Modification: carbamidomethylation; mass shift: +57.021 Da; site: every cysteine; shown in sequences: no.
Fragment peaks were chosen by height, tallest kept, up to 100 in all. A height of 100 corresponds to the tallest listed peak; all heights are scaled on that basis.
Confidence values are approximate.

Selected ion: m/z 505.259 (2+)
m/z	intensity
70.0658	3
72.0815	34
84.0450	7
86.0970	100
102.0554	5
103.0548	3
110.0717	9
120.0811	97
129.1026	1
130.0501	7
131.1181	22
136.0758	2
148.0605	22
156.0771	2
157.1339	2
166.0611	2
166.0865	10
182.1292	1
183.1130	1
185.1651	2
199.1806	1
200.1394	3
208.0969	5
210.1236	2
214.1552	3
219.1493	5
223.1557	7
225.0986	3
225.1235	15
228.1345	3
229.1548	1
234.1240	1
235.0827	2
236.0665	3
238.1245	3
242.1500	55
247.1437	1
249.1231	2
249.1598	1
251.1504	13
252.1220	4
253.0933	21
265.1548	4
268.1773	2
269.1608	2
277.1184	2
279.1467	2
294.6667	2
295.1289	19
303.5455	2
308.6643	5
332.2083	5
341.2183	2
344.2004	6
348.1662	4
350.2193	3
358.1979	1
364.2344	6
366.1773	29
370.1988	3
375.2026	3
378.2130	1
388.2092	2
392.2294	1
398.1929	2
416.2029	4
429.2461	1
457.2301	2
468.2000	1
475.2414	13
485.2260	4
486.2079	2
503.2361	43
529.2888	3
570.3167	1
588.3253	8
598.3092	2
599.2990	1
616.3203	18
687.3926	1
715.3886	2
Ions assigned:
| m/z | ion |
|---|---|
| 148.06 | y_1 |
| 295.13 | y_2 |
| 253.09 | b_2 |
| 366.18 | b_3 |
| 503.24 | b_4 |
| 252.12 | b_4++ |
| 616.32 | b_5 |
| 308.66 | b_5++ |
| 715.39 | b_6 |
| 358.20 | b_6++ |
| 130.05 | y_1-H2O |
| 277.12 | y_2-H2O |
| 235.08 | b_2-H2O |
| 348.17 | b_3-H2O |
| 485.23 | b_4-H2O |
| 598.31 | b_5-H2O |
| 225.10 | a_2 |
| 475.24 | a_4 |
| 588.33 | a_5 |
| 687.39 | a_6 |
| 219.15 | internal VF-CO |
| 223.16 | internal HL-CO |
| 247.14 | internal VF |
| 251.15 | internal HL |
| 350.22 | internal HLV |
| 364.23 | internal LHL |
| 388.21 | internal HLH |
| 72.08 | immonium V |
| 84.05 | immonium E-H2O |
| 86.10 | immonium L/I |
| 102.06 | immonium E |
| 110.07 | immonium H |
| 120.08 | immonium F |
Peptide call: DHLHLVFE 0.99
Formula: C47H68N12O13
Explained intensity: 71%
Organism: Staphylococcus aureus
Precursor neutral mass: 1008.503 Da
Residues the ladder does not order: D1-H2

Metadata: In terms of species, the sample is from Staphylococcus aureus. The sample: strain: SA191REV (sequence type 239); material: cells; medium: LB. The enzyme used for digestion was trypsin. The mass spectrometer used for acquisition was Q Exactive HF.